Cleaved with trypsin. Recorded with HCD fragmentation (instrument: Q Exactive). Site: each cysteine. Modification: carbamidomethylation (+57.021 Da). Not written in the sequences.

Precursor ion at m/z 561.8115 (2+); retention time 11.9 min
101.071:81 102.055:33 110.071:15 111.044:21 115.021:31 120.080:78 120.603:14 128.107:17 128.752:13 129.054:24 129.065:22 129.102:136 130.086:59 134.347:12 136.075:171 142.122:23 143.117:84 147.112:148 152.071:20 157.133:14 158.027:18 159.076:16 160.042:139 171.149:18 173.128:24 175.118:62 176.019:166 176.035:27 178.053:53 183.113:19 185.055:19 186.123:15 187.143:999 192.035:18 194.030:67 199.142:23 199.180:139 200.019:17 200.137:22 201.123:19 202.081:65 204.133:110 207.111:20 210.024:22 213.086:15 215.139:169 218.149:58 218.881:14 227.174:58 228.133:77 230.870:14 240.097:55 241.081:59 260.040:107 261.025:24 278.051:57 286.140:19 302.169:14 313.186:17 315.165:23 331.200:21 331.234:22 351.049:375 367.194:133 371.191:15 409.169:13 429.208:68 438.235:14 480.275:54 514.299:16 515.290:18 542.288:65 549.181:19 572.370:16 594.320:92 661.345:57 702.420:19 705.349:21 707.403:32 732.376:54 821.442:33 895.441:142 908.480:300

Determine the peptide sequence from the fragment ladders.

The uncharged mass of the precursor at m/z 561.8115 (2+) is 1121.608 Da.

y series, read from the C-terminus, beginning at water plus a proton (19.018):
y1 147.112: +128.094 = K
y2 204.133: +57.021 = G
y3 367.194: +163.061 = Y
y4 480.275: +113.081 = L/I
y5 594.320: +114.045 = N
y6 707.403: +113.083 = L/I
y7 821.442: +114.039 = N
y8 908.480: +87.038 = S
Last y ion to whole peptide (MH+): 214.14 = a gap that could be L/I + T

b series | from N-terminus | start H+ (1.007):
b2 215.139: +214.132 = a gap that could be L/I + T
b3 302.169: +87.030 = S

From these steps alone: {214.132}SNLNLYGK. I and L are not distinguished.

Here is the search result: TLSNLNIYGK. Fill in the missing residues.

Gap 214.132 -> TL (214.132)
The peptide's calculated mass is 1121.608 Da.

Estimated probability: 99%
Marked peaks: 147.112: y1 | 204.133: y2 | 367.194: y3 | 480.275: y4 | 594.320: y5 | 707.403: y6 | 821.442: y7 | 908.480: y8 | 215.139: b2 | 302.169: b3 | 129.102: y1-18 | 130.086: y1-17 | 186.123: y2-18 | 187.143: a2 | 173.128: LS-28 internal | 183.113: LS-18 internal | 200.137: NL-28 internal | 201.123: LS internal | 202.081: SN internal | 228.133: NL internal | 315.165: LSN internal | 429.208: SNLN internal | 136.075: imm Y